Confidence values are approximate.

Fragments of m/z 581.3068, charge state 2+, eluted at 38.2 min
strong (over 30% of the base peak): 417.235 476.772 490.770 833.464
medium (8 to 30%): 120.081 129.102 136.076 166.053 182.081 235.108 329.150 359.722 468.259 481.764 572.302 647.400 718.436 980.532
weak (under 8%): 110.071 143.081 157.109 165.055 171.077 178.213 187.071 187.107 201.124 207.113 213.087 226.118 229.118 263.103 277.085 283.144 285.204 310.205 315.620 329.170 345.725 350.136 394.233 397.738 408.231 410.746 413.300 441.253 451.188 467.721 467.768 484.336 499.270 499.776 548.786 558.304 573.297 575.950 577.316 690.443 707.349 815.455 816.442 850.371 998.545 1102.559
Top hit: RKKAYADFY [confident]
Mods: none
Formula: C55H80N14O14
Error: +1.0 ppm
Matched intensity: 66%
Protein match: Cytochrome c oxidase subunit 6C (COX6C, P09669)
Peak labels:
182.081 y1 +Y
329.150 y2 +F
285.204 b2 +RK
413.300 b3 +K
484.336 b4 +A
647.400 b5 +Y
718.436 b6 +A
359.722 b6²⁺
833.464 b7 +D
417.235 b7²⁺
980.532 b8 +F
490.770 b8²⁺
815.455 b7-H2O
816.442 b7-NH3
408.231 b7-H2O²⁺
481.764 b8-H2O²⁺
690.443 a6
572.302 precursor-H2O²⁺
187.071 internal AD
207.113 internal AY-CO
235.108 internal AY
263.103 internal DF
350.136 internal YAD
120.081 imm(F)
136.076 imm(Y)

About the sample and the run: organism=Homo sapiens. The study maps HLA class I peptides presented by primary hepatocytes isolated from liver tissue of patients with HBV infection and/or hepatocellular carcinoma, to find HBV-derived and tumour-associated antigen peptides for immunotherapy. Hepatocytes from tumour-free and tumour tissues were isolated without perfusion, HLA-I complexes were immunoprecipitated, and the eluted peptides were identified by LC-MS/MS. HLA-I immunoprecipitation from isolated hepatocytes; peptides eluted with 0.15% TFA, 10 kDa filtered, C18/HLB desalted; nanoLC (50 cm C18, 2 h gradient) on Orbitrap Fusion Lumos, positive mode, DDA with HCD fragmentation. The sample: extract: HLA-I bound peptides (immunoprecipitation). Note that the peptides were measured with no protease digestion. Instrument: Orbitrap Fusion Lumos; fragmentation: HCD.